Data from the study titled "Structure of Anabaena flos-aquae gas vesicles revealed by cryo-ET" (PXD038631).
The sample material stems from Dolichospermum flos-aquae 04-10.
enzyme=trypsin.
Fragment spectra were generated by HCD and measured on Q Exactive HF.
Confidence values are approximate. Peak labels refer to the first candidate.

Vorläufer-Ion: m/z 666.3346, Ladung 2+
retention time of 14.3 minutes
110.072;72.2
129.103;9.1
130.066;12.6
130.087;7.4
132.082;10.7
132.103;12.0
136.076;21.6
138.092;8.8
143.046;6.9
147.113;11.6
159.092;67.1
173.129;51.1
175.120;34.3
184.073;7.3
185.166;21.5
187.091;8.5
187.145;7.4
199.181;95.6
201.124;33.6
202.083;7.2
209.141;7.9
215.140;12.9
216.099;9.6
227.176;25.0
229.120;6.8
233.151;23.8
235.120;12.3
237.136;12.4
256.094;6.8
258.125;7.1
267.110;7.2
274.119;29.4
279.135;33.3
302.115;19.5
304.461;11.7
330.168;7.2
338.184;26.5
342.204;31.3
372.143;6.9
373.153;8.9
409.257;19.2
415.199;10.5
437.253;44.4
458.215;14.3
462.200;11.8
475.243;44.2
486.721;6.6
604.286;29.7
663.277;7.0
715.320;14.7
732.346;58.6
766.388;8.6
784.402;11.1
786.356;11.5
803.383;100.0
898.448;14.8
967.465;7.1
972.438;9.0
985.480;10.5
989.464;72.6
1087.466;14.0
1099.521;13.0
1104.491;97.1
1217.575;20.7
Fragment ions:
| m/z | ion |
|---|---|
| 803.383 | y6 |
| 1104.491 | y8 |
| 199.181 | a2 |
| 989.464 | y7 |
| 110.072 | immonium H |
| 159.092 | immonium W |
| 732.346 | y5 |
| 475.243 | y3 |
| 175.120 | y1 |
| 201.124 | int LD-CO |
| 342.204 | b3 |
| 604.286 | y4 |
| 274.119 | int DW-CO |
| 338.184 | y2 |
| 227.176 | b2 |
| 136.076 | immonium Y |
| 1217.575 | y9 |
| 302.115 | int DW |
| 715.320 | y5-NH3 |
| 458.215 | y3-NH3 |
| 1087.466 | y8-NH3 |
| 786.356 | y6-NH3 |
| 415.199 | int LDW |
| 972.438 | y7-NH3 |
| 373.153 | int DWA |
| 267.110 | int EH |
| 258.125 | int WA |
| 229.120 | int LD |
| 486.721 | y7-NH3++ |
Rank 1: ILDWAQEHYR at M+1
Conf.: almost certain
Molecular formula: C61H87N17O17 | Monoisotopic mass: 1329.6466 Da | Share of listed intensity explained: 68% | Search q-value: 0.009